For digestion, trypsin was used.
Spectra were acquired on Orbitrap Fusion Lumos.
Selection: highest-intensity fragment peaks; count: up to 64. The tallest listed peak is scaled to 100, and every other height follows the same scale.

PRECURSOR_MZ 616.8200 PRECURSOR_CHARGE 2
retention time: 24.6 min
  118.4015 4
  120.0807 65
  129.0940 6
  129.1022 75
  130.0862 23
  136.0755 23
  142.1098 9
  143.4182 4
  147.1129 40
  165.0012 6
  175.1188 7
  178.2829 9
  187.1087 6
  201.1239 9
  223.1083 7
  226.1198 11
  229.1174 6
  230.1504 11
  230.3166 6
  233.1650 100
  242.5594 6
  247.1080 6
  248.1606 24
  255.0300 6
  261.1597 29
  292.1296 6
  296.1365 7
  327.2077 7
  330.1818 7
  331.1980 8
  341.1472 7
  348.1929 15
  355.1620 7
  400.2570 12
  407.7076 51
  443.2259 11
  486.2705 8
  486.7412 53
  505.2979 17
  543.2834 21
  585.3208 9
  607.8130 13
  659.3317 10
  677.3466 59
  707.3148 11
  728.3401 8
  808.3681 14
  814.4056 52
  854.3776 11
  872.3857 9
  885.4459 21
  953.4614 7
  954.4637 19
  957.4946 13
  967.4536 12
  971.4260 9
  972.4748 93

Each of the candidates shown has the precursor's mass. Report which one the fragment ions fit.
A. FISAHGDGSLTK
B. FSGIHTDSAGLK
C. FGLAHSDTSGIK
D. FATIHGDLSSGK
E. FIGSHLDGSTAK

A

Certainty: confident
Fragment matches:
y1	147.11
y2	248.16
y5	505.30
y7	677.35
y8	814.41
y8++	407.71
y9	885.45
y9++	443.23
y10	972.47
y10++	486.74
y11++	543.28
b2	261.16
b3	348.19
b7	728.34
b9	872.39
y1-H2O	129.10
y1-NH3	130.09
y2-H2O	230.15
y7-H2O	659.33
y10-H2O	954.46
b3-H2O	330.18
b9-H2O	854.38
a2	233.17
parent-H2O++	607.81
int(IS)	201.12
int(SAH)	296.14
immonium F	120.08